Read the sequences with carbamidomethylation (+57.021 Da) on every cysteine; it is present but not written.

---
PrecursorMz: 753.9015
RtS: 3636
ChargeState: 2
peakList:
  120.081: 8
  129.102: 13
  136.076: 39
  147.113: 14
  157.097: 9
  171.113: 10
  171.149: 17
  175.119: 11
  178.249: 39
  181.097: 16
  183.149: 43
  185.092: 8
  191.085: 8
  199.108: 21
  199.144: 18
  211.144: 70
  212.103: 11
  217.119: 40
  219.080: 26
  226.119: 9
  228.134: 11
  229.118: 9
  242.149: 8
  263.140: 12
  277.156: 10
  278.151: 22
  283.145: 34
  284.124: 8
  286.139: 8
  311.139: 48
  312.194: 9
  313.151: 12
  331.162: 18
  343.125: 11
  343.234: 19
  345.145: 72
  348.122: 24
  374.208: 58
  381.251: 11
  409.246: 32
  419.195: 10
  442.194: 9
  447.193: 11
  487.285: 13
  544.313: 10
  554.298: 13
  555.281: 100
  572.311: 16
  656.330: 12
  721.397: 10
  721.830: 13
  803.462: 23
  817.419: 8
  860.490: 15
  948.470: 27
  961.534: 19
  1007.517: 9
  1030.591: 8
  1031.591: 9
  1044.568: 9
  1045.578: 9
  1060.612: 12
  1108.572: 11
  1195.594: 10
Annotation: 136.08 is imm(Y) | 219.08 is b2 | 348.12 is b3 | 961.53 is y9 | 343.23 is y3 | 860.49 is y8 | 147.11 is y1 | 129.10 is y1-H2O | 1060.61 is y10 | 447.19 is b4 | 419.20 is a4 | 284.12 is b3-CH4SO | 191.09 is a2
Putative peptide: M(ox)AEVVTPYGTVPVK (good)
Formula: C68H111N15O21S
Calculated monoisotopic mass: 1505.7800 Da
Share of listed intensity explained: 17%
Cleavages seen: 7 of 13
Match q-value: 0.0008
Protein: Pyridinium-3,5-bisthiocarboxylic acid mononucleotide nickel insertion protein (larC, Q2RFJ5)
Protein positions: 333-346
Species: Moorella thermoacetica
Precursor neutral mass: 1505.788 Da
Order not shown by the fragments: M1-A2, P7-V11, P12-V13

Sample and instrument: Biological source: Moorella thermoacetica ATCC 39073. Experimental condition: strain: ATCC 39073. The peptides come from proteins digested with trypsin. Recorded with HCD fragmentation (instrument: Orbitrap Fusion Lumos).